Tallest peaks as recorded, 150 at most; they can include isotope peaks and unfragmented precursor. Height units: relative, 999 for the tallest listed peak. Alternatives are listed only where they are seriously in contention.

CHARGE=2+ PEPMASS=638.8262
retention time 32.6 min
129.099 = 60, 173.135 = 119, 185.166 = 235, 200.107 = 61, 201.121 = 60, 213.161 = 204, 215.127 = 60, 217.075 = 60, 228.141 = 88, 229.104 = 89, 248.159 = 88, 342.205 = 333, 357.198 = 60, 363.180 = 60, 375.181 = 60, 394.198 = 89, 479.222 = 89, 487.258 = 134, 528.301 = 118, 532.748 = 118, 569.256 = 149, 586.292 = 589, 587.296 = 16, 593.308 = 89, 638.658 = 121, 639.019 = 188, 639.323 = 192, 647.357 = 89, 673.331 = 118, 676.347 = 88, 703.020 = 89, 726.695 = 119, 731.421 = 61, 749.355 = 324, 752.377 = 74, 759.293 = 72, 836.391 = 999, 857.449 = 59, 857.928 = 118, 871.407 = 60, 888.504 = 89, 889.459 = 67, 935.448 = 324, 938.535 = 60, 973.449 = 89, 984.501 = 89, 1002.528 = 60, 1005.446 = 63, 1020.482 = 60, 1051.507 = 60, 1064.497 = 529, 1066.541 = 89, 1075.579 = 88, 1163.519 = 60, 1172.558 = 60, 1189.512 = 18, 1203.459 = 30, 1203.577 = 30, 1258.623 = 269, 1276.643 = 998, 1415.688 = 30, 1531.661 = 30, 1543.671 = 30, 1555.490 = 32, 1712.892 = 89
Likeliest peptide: LVEVSYPGQER (secure, 99%)
Calculated mass: 1275.6459 Da; Precursor error: -6.3 ppm; Bond coverage: 5 of 10; Observed mass: 1275.638 Da; Stretches of unproven order: L1-V2, P7-R11
Fragment matches: a2 at 185.17 | b2 at 213.16 | b3 at 342.21 | y6++ at 375.18 | b5 at 528.30 | y9++ at 532.75 | y5-NH3 at 569.26 | y5 at 586.29 | y5 M+1 at 587.30 | y6 at 749.36 | y7 at 836.39 | y8 at 935.45 | y9 at 1064.50 | p at 1276.64

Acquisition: The digesting enzyme was trypsin.